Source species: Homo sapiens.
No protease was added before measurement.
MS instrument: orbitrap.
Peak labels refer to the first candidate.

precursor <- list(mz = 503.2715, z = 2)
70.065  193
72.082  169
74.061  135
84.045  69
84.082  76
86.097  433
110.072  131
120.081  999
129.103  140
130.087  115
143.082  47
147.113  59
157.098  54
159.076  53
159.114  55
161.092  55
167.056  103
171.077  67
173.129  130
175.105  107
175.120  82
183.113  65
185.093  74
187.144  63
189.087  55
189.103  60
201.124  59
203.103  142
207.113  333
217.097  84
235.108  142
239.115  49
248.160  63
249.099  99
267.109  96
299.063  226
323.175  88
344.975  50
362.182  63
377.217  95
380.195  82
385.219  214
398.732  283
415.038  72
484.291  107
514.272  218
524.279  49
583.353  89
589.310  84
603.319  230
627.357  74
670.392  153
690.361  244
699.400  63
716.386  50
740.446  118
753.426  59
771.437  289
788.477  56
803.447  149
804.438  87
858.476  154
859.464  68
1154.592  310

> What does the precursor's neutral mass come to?
It comes to 1004.528 Da, via (m/z − 1.00728) × 2.

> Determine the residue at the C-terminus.
K = lysine.

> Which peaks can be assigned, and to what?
{"147.113": "y1 +K", "248.160": "y2 +T", "385.219": "y3 +H", "484.291": "y4 +V", "583.353": "y5 +V", "670.392": "y6 +S", "771.437": "y7 +T", "858.476": "y8 +S", "235.108": "b2 +FS", "129.103": "y1-H2O", "130.087": "y1-NH3", "753.426": "y7-H2O", "377.217": "y7-H2O(2+)", "217.097": "b2-H2O", "603.319": "b6-H2O", "207.113": "a2", "161.092": "internal ST-CO", "171.077": "internal ST-H2O", "189.087": "internal ST", "239.115": "internal HT", "72.082": "immonium V", "74.061": "immonium T", "84.082": "immonium K-NH3", "110.072": "immonium H", "120.081": "immonium F"}

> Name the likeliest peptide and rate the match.
FSTSVVHTK - 0.99

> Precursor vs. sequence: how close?
-0.6 ppm, based on a calculated m/z of 503.2718.